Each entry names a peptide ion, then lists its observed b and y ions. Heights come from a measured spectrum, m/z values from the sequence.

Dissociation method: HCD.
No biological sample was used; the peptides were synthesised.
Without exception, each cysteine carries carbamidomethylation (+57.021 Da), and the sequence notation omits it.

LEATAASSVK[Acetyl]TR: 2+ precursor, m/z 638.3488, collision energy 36
175.119	120	y1
243.134	849	b2
276.167	80	y2
314.171	200	b3
415.219	40	b4
446.272	150	y3
486.256	20	b5
545.341	140	y4
632.373	330	y5
719.405	849	y6
790.442	999	y7
861.479	709	y8
962.527	490	y9
1033.564	599	y10
1162.606	60	y11

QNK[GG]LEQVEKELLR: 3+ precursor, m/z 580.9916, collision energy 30
175.119	210	y1
243.109	60	b2
288.203	100	y2
329.716	280	y5 2+
394.237	100	y6 2+
401.287	200	y3
443.771	150	y7 2+
507.801	320	y8 2+
530.330	490	y4
572.322	789	y9 2+
628.864	999	y10 2+
658.425	490	y5
727.373	70	b5
749.933	280	y11 2+
787.467	629	y6
806.954	210	y12 2+
886.536	270	y7
1014.594	90	y8

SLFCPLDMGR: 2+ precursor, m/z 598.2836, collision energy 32
175.119	20	y1
201.123	240	b2
232.140	20	y2
344.676	90	y6 2+
348.192	110	b3
363.181	150	y3
424.691	110	y7 2+
478.208	70	y4
508.222	10	b4
591.292	50	y5
688.345	999	y6
848.375	330	y7
995.444	280	y8

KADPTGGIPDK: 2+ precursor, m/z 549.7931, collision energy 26
147.113	170	y1
200.139	100	b2
262.140	60	y2
315.166	829	b3
359.193	739	y3
392.714	20	y8 2+
450.227	30	y9 2+
513.267	30	b5
529.298	20	y5
570.288	10	b6
586.320	50	y6
627.310	40	b7
687.367	40	y7
740.394	529	b8
784.420	999	y8
837.446	20	b9
899.447	290	y9
952.473	170	b10
970.484	330	y10

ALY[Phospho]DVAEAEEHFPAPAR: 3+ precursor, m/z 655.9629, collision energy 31
175.119	100	y1
185.128	280	b2
343.209	120	y3
398.217	50	y7 2+
414.246	110	y4
428.158	140	b3
511.299	999	y5
543.185	280	b4
562.778	160	y10 2+
627.299	40	y11 2+
642.253	40	b5
658.367	370	y6
662.818	420	y12 2+
712.352	180	y13 2+
769.865	260	y14 2+
795.426	140	y7
891.380	539	y15 2+
1053.511	90	y9
1124.548	50	y10